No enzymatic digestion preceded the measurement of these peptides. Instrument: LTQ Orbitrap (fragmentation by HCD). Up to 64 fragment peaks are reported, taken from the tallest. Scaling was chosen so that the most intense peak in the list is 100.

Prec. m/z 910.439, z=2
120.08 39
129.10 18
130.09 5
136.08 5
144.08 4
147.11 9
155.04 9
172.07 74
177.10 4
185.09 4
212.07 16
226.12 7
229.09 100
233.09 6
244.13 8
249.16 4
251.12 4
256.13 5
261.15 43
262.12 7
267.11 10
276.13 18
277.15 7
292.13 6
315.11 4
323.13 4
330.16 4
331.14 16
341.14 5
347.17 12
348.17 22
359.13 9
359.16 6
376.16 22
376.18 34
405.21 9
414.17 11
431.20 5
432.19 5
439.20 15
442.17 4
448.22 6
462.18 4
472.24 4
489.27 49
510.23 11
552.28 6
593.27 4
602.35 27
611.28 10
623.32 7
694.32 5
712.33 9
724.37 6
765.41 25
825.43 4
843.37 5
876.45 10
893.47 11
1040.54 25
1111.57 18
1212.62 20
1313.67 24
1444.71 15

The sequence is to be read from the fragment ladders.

The precursor's neutral mass is 1818.863 Da, given m/z 910.439 and charge 2+.

y ladder, read from the C-terminal end, beginning with water plus a proton (19.018):
y1 147.11: +128.09 = K
y2 261.15: +114.04 = N
y3 376.18: +115.03 = D
y4 489.27: +113.09 = L/I
y5 602.35: +113.08 = L/I
y6 765.41: +163.06 = Y
y7 893.47: +128.06 = Q
y8 1040.54: +147.07 = F
y9 1111.57: +71.03 = A
y10 1212.62: +101.05 = T
y11 1313.67: +101.05 = T
Gap from the last y ion to MH+: 506.20 = a stretch of undetermined residues

Series: b; read from: N-terminus; start: a proton (1.007):
b2 172.07: +171.06 = a gap (could be G + N, in either order)
b3 229.09: +57.02 = G
b4 376.16: +147.07 = F

Joining the ladders at b 376.16 and y 1313.67: 131.05 = M

Together the steps give (171.06 Da)GFMTTAFQYLLDNK, with each open stretch written as its mass. Read L as L or I.

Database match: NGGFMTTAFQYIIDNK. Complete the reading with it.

171.06 = NG (calculated 171.064)
Its calculated mass is 1818.861 Da, and the precursor gives 1818.863.

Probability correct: 0.99
Marked peaks: 120.08 imm. F | 129.10 y1-H2O | 130.09 y1-NH3 | 136.08 imm. Y | 144.08 a2 | 147.11 y1 | 155.04 b2-NH3 | 172.07 b2 | 212.07 b3-NH3 | 229.09 b3 | 233.09 internal MT | 244.13 y2-NH3 | 249.16 internal YI-CO | 261.15 y2 | 262.12 internal GGF | 276.13 internal FQ | 277.15 internal YI | 292.13 internal QY | 347.17 internal AFQ | 348.17 a4 | 359.13 b4-NH3 | 359.16 y3-NH3 | 376.16 b4 | 376.18 y3 | 405.21 internal QYI | 439.20 internal FQY | 448.22 internal TAFQ | 472.24 y4-NH3 | 489.27 y4 | 510.23 internal AFQY | 602.35 y5 | 765.41 y6 | 876.45 y7-NH3 | 893.47 y7 | 1040.54 y8 | 1111.57 y9 | 1212.62 y10 | 1313.67 y11